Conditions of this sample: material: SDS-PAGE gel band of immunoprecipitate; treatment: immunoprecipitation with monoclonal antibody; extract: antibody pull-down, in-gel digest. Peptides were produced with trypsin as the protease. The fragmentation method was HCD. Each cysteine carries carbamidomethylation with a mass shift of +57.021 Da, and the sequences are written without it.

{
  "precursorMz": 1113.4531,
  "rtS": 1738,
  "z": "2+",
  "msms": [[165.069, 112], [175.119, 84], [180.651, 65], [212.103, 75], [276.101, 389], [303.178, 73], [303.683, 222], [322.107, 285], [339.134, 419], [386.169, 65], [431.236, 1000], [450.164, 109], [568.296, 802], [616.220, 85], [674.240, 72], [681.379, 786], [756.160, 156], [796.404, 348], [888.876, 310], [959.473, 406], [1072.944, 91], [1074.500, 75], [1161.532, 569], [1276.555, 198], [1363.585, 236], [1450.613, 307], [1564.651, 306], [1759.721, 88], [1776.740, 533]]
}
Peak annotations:
  175.12 y(1) +R
  303.18 y(2) +Q
  431.24 y(4) +GA
  568.30 y(5) +H
  681.38 y(6) +L
  796.40 y(7) +D
  959.47 y(8) +Y
  1074.50 y(9) +D
  1161.53 y(10) +S
  1276.56 y(11) +D
  1363.59 y(12) +S
  1450.61 y(13) +S
  1564.65 y(14) +N
  1776.74 y(16) +PD
  888.88 y(16)++
  322.11 b(3) +SSM(ox)
  450.16 b(4) +Q
  1759.72 y(16)-NH3
  386.17 b(4)-CH4SO
  276.10 internal-M(ox)Q
  616.22 internal-PDNSSD
Best hit: SSM(ox)QPDNSSDSDYDLHGAQR (prob. 99%)
Mods: oxidation on M3 | Backbone bonds with an ion: 15 of 19 | Organism: Homo sapiens | Neutral mass: 2224.892 Da | Order taken from the database: S1-M3, P5-D6, G17-A18